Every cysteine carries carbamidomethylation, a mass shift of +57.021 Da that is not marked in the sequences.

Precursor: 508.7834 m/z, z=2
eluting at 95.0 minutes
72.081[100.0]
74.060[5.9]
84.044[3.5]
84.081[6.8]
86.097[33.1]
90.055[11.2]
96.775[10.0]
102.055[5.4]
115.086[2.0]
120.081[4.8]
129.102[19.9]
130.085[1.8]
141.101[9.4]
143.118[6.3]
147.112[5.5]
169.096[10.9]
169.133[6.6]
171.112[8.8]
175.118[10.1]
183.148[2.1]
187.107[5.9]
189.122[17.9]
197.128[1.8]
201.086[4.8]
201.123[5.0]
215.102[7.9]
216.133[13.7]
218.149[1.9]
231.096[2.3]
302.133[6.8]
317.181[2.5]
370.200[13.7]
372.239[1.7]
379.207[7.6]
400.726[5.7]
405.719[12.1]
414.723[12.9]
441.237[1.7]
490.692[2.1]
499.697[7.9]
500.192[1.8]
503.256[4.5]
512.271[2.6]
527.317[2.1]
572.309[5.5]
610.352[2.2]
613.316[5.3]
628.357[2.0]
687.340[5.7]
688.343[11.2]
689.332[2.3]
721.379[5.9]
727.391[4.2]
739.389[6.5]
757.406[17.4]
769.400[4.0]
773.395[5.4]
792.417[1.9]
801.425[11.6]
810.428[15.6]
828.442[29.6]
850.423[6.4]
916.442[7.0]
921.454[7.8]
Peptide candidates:
- SKTPLTEAVA, probability 99%
Chemical formula: C44H77N11O16
Precursor mass error: -2.7 ppm
Backbone bonds with an ion: 7 of 9
Neutral mass: 1015.552 Da
Termini: one end was not made by the enzyme
Fragment annotation:
72.081[100.0] imm V
74.060[5.9] imm T
84.044[3.5] imm E-H2O
84.081[6.8] imm K-NH3
86.097[33.1] imm L/I
90.055[11.2] y1
96.775[10.0] unknown
102.055[5.4] imm E
115.086[2.0] unknown
120.081[4.8] unknown
129.102[19.9] unknown
130.085[1.8] unknown
141.101[9.4] unknown
143.118[6.3] unknown
147.112[5.5] unknown
169.096[10.9] unknown
169.133[6.6] unknown
171.112[8.8] y2-H2O
175.118[10.1] unknown
183.148[2.1] unknown
187.107[5.9] unknown
189.122[17.9] y2
197.128[1.8] unknown
201.086[4.8] int(EA)
201.123[5.0] unknown
215.102[7.9] unknown
216.133[13.7] b2
218.149[1.9] unknown
231.096[2.3] int(TE)
302.133[6.8] int(TEA)
317.181[2.5] b3
370.200[13.7] b7-H2O 2+
372.239[1.7] unknown
379.207[7.6] b7 2+
400.726[5.7] unknown
405.719[12.1] b8-H2O 2+
414.723[12.9] b8 2+
441.237[1.7] unknown
490.692[2.1] unknown
499.697[7.9] unknown
500.192[1.8] unknown
503.256[4.5] unknown
512.271[2.6] int(PLTEA)
527.317[2.1] b5
572.309[5.5] unknown
610.352[2.2] b6-H2O
613.316[5.3] unknown
628.357[2.0] b6
687.340[5.7] unknown
688.343[11.2] unknown
689.332[2.3] unknown
721.379[5.9] unknown
727.391[4.2] unknown
739.389[6.5] b7-H2O
757.406[17.4] b7
769.400[4.0] unknown
773.395[5.4] unknown
792.417[1.9] unknown
801.425[11.6] y8
810.428[15.6] b8-H2O
828.442[29.6] b8
850.423[6.4] unknown
916.442[7.0] unknown
921.454[7.8] unknown

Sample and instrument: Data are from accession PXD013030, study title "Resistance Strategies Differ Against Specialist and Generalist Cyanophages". Sample conditions: organism: Synechococcus; treatment: cyanophage infection. Digest: trypsin. Precursors were fragmented using HCD; instrument: Q Exactive.